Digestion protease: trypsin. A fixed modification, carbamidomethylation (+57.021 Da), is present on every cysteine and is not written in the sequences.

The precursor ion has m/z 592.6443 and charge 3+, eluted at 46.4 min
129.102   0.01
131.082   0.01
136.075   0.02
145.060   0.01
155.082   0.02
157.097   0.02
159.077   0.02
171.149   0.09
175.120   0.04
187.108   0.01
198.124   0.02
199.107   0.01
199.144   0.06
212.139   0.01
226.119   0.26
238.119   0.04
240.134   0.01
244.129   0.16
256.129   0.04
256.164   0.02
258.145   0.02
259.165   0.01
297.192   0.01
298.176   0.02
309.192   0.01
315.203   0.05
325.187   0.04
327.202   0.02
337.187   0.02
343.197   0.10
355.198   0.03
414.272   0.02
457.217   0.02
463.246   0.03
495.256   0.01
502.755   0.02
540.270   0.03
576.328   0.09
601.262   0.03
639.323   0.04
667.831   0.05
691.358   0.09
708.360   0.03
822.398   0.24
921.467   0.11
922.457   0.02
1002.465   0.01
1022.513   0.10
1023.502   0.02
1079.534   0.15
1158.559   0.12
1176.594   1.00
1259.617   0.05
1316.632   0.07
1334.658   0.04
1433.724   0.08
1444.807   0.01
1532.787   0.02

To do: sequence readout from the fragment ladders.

At charge 3+, a precursor m/z of 592.6443 gives a neutral mass of 1774.911 Da.

y ions read from the C-terminal end; the starting point is water plus a proton (19.018):
y1 175.120: +156.102 = R
y3 463.246: +288.126 = a gap that fits C(+57.02) + K (order open)
y4 576.328: +113.082 = L/I
y5 691.358: +115.030 = D
y6 822.398: +131.040 = M
y7 921.467: +99.069 = V
y8 1022.513: +101.046 = T
y9 1079.534: +57.021 = G
y10 1176.594: +97.060 = P
y12 1334.658: +158.064 = a gap that fits A + S, or G + T (order open)
y13 1433.724: +99.066 = V
y14 1532.787: +99.063 = V
Between the last y ion and the whole peptide (MH+): 243.13 = a gap that fits D + K, or R + S (order open)

Start at 1.007 (a proton) and follow the b series from the N-terminus:
b2 145.060: +144.053 = a gap that fits G + S (order open)
b3 244.129: +99.069 = V
b4 343.197: +99.068 = V

Putting the steps together: <gap 144.053>VVV<gap 158.064>PGTVMDL<gap 288.126>R. This is not a full sequence. L stands for leucine or isoleucine, which have the same mass.

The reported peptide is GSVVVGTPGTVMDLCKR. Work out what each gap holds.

GS weighs 144.053, for the gap of 144.053.
GT weighs 158.069, for the gap of 158.064.
C(+57.02)K weighs 288.126, for the gap of 288.126.
The peptide's calculated mass is 1774.907 Da.

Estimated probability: 99%
Interpreted peaks:
1176.594: y10
226.119: b3-H2O
822.398: y6
244.129: b3
1079.534: y9
921.467: y7
1022.513: y8
343.197: b4
171.149: int VV-CO
691.358: y5
576.328: y4
1433.724: y13
1316.632: y12-H2O
199.144: int VV
315.203: a4
667.831: y12 2+
1259.617: y11-H2O
256.129: int GTP
175.120: y1
238.119: int GTP-H2O
639.323: y11 2+
325.187: b4-H2O
1334.658: y12
708.360: y13-H2O 2+
355.198: int VGTP
601.262: int PGTVMD
540.270: y9 2+
463.246: y3
1532.787: y14
155.082: int PG
258.145: int VGT
159.077: int GT
502.755: y8-H2O 2+
256.164: int VVG
157.097: int VG
240.134: int VGT-H2O
145.060: b2
129.102: int VG-CO
131.082: int GT-CO
199.107: int TP
187.108: int SV